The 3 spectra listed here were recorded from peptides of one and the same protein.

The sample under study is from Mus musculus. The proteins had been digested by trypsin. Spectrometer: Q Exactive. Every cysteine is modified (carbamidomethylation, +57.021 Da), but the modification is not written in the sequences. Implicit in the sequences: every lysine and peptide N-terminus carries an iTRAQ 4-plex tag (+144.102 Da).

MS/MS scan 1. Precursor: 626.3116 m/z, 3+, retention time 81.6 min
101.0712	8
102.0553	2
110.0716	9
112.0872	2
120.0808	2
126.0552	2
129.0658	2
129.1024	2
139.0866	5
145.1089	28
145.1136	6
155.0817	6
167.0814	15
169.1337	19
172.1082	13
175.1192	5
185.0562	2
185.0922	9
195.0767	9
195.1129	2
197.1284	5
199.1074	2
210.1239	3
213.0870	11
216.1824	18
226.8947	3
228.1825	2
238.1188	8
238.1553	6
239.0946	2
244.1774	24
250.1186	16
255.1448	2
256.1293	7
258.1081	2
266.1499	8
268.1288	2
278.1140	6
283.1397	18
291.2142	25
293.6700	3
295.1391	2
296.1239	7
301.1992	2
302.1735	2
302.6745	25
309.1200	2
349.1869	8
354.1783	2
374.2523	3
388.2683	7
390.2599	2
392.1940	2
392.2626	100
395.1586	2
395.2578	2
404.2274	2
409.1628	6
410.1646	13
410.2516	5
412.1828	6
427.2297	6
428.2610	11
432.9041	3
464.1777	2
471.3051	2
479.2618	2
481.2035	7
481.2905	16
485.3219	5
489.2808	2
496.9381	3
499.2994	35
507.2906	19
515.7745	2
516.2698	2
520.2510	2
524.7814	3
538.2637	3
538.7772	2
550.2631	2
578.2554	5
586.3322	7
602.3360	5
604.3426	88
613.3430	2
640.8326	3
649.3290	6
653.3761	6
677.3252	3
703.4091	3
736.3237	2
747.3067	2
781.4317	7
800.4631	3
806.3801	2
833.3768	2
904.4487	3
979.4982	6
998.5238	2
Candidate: VPSAPGQES[Phospho]PVPDTK - strong
Peak labels:
101.0712 → Q immonium
102.0553 → E immonium
145.1089 → tag ion
155.0817 → internal-PG
167.0814 → internal-PS-H2O
169.1337 → internal-PV-CO
185.0922 → internal-PS
197.1284 → internal-PV
213.0870 → internal-PD
216.1824 → a1
238.1188 → internal-PSA-H2O
244.1774 → b1
256.1293 → internal-PSA
258.1081 → internal-QE
283.1397 → internal-PGQ
291.2142 → y1
293.6700 → y4-H2O²⁺
302.6745 → y4²⁺
354.1783 → internal-APGQ
374.2523 → y2-H2O
392.2626 → y2
410.2516 → b3-H2O
412.1828 → internal-PGQE
428.2610 → b3
471.3051 → a4
481.2905 → b4-H2O
489.2808 → y3-H2O
499.2994 → b4
507.2906 → y3
538.2637 → internal-PSAPGQ
586.3322 → y4-H2O
604.3426 → y4
640.8326 → y11-H3PO4²⁺
653.3761 → b6
703.4091 → y5
781.4317 → b7
800.4631 → y6
979.4982 → b9-H3PO4
998.5238 → y8-H3PO4

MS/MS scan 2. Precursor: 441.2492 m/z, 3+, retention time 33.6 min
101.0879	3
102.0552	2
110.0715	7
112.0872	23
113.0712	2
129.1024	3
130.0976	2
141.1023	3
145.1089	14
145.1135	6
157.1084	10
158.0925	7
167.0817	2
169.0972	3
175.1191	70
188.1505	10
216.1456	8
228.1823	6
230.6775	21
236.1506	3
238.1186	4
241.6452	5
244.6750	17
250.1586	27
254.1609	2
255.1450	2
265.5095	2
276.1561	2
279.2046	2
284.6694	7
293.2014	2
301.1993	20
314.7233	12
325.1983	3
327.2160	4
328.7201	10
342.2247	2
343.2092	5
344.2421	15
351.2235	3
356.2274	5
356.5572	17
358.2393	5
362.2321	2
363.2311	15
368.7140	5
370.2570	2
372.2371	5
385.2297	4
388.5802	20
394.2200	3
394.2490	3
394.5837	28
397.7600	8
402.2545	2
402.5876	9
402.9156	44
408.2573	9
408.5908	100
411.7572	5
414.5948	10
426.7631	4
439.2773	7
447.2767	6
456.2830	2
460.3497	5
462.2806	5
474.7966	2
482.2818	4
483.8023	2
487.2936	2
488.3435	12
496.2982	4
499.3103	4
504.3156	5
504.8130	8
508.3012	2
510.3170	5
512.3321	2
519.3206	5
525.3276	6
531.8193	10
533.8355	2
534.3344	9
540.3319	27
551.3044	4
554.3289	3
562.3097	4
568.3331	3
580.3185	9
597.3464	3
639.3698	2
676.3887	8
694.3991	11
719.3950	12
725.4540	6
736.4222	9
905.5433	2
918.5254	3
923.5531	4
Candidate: AKPAS[Phospho]PARR - very strong
Peak labels:
112.0872 → R-NH3 immonium
141.1023 → internal-PA-CO
145.1089 → tag ion
157.1084 → y1-H2O
158.0925 → y1-NH3
169.0972 → internal-PA
175.1191 → y1
188.1505 → a1
216.1456 → b1
241.6452 → y4-NH3²⁺
244.6750 → b2²⁺
250.1586 → y4²⁺
284.6694 → y5-H3PO4²⁺
293.2014 → b3²⁺
325.1983 → internal-PAR
328.7201 → b4²⁺
363.2311 → b5-H3PO4²⁺
368.7140 → y7-H3PO4²⁺
370.2570 → internal-KP
385.2297 → y3-NH3
402.2545 → y3
408.5908 → p-H3PO4³⁺
411.7572 → b6-H3PO4²⁺
447.2767 → b7-H3PO4²⁺
460.3497 → a2
482.2818 → y4-NH3
488.3435 → b2
499.3103 → y4
504.8130 → y8-H3PO4²⁺
525.3276 → b8-H3PO4²⁺
568.3331 → y5-H3PO4
639.3698 → y6-H3PO4
725.4540 → b5-H3PO4
736.4222 → y7-H3PO4

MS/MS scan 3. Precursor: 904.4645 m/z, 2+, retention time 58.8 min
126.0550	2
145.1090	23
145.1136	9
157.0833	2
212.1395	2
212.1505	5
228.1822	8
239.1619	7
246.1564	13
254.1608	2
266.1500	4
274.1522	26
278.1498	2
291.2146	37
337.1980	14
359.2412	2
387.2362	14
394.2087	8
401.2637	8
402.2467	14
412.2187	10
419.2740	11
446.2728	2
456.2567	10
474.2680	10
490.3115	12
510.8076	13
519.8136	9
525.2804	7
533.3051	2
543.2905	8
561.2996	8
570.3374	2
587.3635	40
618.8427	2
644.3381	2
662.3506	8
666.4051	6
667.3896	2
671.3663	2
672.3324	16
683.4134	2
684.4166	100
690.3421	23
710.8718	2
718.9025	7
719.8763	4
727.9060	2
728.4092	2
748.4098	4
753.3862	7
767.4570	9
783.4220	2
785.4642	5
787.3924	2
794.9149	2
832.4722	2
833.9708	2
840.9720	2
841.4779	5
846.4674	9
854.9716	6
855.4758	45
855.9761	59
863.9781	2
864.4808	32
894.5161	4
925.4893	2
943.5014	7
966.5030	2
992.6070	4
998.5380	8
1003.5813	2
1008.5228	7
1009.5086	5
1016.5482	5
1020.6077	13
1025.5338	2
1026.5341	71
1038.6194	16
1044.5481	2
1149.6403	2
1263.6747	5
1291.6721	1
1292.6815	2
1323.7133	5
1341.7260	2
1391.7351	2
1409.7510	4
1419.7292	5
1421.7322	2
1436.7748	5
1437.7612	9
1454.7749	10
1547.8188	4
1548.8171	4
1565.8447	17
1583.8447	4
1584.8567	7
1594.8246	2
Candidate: ELSSEPRT[Phospho]PPAQK - very strong
Peak labels:
145.1090 → tag ion
246.1564 → a1
254.1608 → internal-PR
266.1500 → internal-PPA
274.1522 → b1
291.2146 → y1
359.2412 → a2
387.2362 → b2
394.2087 → internal-PPAQ
401.2637 → y2-H2O
402.2467 → y2-NH3
419.2740 → y2
446.2728 → a3
456.2567 → b3-H2O
474.2680 → b3
490.3115 → y3
510.8076 → y8-H3PO4²⁺
533.3051 → a4
543.2905 → b4-H2O
561.2996 → b4
570.3374 → y4-NH3
587.3635 → y4
618.8427 → y10-H3PO4²⁺
662.3506 → a5
667.3896 → y5-NH3
672.3324 → b5-H2O
684.4166 → y5
690.3421 → b5
718.9025 → y12-H3PO4²⁺
767.4570 → y6-H3PO4
787.3924 → b6
855.4758 → p-H3PO4²⁺
855.9761 → p-H3PO4²⁺ 13C
925.4893 → b7-H2O
943.5014 → b7
1020.6077 → y8-H3PO4
1026.5341 → b8-H3PO4
1149.6403 → y9-H3PO4
1291.6721 → b11-H3PO4
1292.6815 → b11-H3PO4 13C
1323.7133 → y11-H3PO4
1419.7292 → b12-H3PO4

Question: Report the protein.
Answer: Microtubule-associated protein 1A (Map1a, Q9QYR6).